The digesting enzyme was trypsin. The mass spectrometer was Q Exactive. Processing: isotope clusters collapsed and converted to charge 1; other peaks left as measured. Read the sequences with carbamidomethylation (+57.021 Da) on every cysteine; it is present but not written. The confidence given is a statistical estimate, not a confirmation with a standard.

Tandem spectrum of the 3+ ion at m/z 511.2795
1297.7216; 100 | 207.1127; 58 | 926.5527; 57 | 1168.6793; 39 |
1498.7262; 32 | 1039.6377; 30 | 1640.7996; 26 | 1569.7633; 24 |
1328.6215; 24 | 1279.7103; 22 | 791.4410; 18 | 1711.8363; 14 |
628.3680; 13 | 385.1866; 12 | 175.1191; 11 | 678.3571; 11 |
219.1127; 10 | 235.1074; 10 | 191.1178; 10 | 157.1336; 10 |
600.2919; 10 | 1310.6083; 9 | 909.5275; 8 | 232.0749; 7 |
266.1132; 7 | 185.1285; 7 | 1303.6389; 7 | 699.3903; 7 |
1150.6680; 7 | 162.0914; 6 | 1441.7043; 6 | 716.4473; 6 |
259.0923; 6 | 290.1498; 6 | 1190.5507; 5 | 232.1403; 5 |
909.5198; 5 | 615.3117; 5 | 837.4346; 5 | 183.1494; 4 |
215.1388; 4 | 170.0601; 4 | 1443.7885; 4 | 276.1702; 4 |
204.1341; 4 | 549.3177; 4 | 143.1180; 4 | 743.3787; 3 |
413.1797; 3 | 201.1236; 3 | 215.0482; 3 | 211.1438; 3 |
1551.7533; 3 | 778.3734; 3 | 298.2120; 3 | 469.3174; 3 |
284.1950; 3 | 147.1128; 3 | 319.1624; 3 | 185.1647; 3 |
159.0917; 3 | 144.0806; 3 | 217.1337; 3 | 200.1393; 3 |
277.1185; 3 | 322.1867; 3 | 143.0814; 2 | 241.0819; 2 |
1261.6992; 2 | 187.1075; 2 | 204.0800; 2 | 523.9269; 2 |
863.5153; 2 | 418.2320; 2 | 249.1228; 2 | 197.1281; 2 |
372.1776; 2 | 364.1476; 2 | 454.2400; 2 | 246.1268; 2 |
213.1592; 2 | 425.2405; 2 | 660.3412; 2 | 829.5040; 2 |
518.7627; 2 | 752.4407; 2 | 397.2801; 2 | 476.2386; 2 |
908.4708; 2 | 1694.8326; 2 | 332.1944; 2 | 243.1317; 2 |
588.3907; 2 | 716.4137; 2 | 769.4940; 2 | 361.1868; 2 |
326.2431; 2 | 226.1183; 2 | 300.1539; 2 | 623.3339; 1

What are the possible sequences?
  SFEELPLSANLRR, firm

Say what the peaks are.
175.12 = y1, 183.15 = int(LP-CO), 201.12 = int(LS), 207.11 = a2, 211.14 = int(LP), 215.14 = int(EL-CO), 235.11 = b2, 241.08 = int(EE-H2O), 243.13 = int(EL), 249.12 = int(FE-CO), 259.09 = int(EE), 277.12 = int(FE), 364.15 = b3, 372.18 = int(EEL), 699.39 = y6-NH3, 716.41 = y6, 829.50 = y7, 909.53 = y8-NH3, 926.55 = y8, 1039.64 = y9, 1150.67 = y10-H2O, 1168.68 = y10, 1279.71 = y11-H2O, 1297.72 = y11